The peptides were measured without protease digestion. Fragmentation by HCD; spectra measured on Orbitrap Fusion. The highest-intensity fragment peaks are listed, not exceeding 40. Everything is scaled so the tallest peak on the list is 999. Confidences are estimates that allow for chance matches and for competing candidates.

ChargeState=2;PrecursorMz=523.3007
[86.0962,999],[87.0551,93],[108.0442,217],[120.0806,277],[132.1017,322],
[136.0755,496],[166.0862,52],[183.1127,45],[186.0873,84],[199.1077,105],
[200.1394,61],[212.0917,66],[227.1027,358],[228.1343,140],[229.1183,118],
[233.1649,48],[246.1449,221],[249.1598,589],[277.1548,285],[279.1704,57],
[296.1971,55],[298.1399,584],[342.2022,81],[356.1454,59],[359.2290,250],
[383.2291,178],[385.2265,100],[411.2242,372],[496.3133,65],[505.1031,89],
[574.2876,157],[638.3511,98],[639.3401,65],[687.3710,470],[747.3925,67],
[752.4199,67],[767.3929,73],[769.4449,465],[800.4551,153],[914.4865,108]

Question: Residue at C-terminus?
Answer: L/I = leucine or isoleucine.

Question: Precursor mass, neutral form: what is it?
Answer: 1044.587 Da, which is the difference m/z − 1.00728 multiplied by 2.

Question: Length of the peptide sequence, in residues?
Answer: The peptide is 9 residues long.

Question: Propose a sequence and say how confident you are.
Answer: YIPEAILNL
ID confidence: 99%

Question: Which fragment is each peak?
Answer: imm L/I at 86.0962, imm N at 87.0551, y1 at 132.1017, imm Y at 136.0755, int(PE-CO) at 199.1077, int(PE) at 227.1027, y2-H2O at 228.1343, y2-NH3 at 229.1183, y2 at 246.1449, a2 at 249.1598, b2 at 277.1548, int(PEA) at 298.1399, y3-NH3 at 342.2022, y3 at 359.2290, int(IPEA) at 411.2242, b5 at 574.2876, int(PEAILN) at 638.3511, b6 at 687.3710, y7-NH3 at 752.4199, y7 at 769.4449, b7 at 800.4551

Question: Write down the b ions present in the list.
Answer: b2, b5, b6 and b7.

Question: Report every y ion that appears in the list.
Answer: y1, y2, y3 and y7.